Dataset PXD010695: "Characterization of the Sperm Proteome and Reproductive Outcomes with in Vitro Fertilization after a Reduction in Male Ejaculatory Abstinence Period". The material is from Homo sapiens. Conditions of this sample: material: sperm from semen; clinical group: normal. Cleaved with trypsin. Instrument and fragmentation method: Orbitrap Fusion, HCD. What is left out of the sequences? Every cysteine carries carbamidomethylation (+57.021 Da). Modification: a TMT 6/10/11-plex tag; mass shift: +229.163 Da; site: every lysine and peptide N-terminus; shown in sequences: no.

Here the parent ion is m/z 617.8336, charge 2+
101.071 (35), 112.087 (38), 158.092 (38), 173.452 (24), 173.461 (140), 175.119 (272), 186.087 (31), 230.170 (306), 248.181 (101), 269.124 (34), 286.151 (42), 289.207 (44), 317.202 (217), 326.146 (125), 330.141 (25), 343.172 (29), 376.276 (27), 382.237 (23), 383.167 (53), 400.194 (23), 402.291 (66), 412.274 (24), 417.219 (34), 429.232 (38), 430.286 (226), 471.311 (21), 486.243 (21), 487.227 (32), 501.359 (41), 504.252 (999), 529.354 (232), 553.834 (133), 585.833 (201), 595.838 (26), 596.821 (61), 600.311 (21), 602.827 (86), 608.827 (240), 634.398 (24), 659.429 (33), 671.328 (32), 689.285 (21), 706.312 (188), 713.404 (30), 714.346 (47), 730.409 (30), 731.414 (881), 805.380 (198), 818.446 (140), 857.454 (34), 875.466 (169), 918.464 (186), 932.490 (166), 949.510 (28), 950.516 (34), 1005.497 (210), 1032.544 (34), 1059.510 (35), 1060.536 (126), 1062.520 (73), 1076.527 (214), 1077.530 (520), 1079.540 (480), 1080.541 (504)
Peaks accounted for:
ion	m/z
y1 +R	175.119
y4 +GGQ	417.219
y5 +S	504.252
y7 +SD	706.312
y8 +V	805.380
y9 +L	918.464
b1 +S	317.202
b2 +L	430.286
b3 +V	529.354
b5 +SD	731.414
b6 +S	818.446
b7 +G	875.466
b8 +G	932.490
y1-NH3	158.092
y2-NH3	286.151
y3-NH3	343.172
y4-NH3	400.194
y5-H2O	486.243
y5-NH3	487.227
y7-NH3	689.285
b2-H2O	412.274
b5-H2O	713.404
b7-H2O	857.454
a1	289.207
a2	402.291
a3	501.359
precursor-H2O++	608.827
internal GQ	186.087
internal SGGQ	330.141
immonium Q	101.071
immonium R-NH3	112.087
tag ion	230.170
Call: SLVSDSGGQR, 99%
Modified residues: only the fixed ones; Monoisotopic mass: 1233.6516 Da; Precursor mass error: +0.8 ppm; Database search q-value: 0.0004; Source protein: Coiled-coil domain-containing protein 7 (CCDC7, Q96M83); Protein positions: 454-463; Residues the ladder does not order: S4-D5